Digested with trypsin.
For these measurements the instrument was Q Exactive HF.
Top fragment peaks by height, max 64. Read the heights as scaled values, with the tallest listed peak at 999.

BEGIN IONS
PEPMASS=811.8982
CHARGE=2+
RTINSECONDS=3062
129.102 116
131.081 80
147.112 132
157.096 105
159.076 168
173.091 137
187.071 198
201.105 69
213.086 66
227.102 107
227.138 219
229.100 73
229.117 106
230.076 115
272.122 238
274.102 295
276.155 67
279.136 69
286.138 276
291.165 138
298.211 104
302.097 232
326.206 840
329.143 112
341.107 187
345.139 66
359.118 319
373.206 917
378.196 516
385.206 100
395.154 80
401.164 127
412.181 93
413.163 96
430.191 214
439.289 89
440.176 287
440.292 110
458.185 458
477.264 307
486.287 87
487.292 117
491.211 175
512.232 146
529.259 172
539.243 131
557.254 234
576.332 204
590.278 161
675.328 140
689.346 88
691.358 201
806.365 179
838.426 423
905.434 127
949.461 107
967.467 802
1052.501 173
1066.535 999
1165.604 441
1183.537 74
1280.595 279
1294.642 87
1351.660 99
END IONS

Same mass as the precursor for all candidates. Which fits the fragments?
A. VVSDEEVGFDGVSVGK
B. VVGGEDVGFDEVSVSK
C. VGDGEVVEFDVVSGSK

Answer: C
Matches among the b and y ions: 1 for A, 4 for B and 17 for C.

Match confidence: near certain, 99%
Ions assigned:
y1 147.112
y3 291.165
y4 378.196
y5 477.264
y6 576.332
y7 691.358
y8 838.426
y9 967.467
y10 1066.535
y11 1165.604
y12 1294.642
y13 1351.660
b2 157.096
b3 272.122
b4 329.143
b5 458.185
b6 557.254
y9-H2O 949.461
b5-H2O 440.176
b6-H2O 539.243
a2 129.102
a5 430.191
a6 529.259
int GE-CO 159.076
int GE 187.071
int EV 229.117
int GDG 230.076
int GEV 286.138
int DGE 302.097
int GDGE 359.118
int GEVV 385.206
int DGEV 401.164
int VEFD 491.211